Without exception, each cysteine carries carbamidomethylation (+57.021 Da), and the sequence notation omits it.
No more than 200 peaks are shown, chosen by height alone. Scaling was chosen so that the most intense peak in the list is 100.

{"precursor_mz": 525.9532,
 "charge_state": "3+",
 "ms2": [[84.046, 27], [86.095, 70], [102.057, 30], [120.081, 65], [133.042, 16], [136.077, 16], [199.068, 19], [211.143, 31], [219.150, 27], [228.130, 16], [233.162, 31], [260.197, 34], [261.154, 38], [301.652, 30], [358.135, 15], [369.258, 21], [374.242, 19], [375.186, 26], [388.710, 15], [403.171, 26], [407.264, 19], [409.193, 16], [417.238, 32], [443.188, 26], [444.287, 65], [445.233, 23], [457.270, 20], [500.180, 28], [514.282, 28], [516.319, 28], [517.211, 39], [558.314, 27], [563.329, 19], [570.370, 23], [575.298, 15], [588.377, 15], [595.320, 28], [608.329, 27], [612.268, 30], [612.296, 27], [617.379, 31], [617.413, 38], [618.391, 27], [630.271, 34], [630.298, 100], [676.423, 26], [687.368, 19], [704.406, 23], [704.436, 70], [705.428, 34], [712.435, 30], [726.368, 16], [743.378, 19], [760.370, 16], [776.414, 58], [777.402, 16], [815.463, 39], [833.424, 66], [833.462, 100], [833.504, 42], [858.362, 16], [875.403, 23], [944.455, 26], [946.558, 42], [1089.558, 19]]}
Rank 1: QVCEIIESPLFLK
Estimated confidence: 99%
Competing matches: none
Modified residues: only the fixed ones
Elemental formula: C72H118N16O21S
Calculated monoisotopic mass: 1574.8378 Da
Precursor mass error: -0.0 ppm
Source protein: COP9 signalosome complex subunit 6 (COPS6, Q7L5N1)
Residues the ladder does not order: Q1-V2, C3-E4, P9-L10, L12-K13
Peak assignments:
ion	m/z
b5	630.298
y7	833.462
immonium L/I	86.095
y6	704.436
immonium F	120.081
y8	946.558
y7-H2O	815.463
b4	517.211
y5	617.413
y2	260.197
y7(2+)	417.238
immonium E	102.057
b4-NH3	500.180
y3	407.264
internal-LFL	374.242
b6	743.378
b2	228.130
immonium C(cam)	133.042

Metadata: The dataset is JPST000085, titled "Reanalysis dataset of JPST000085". The sample under study is from Homo sapiens. Proteins were proteolysed with trypsin. MS instrument: TripleTOF 5600.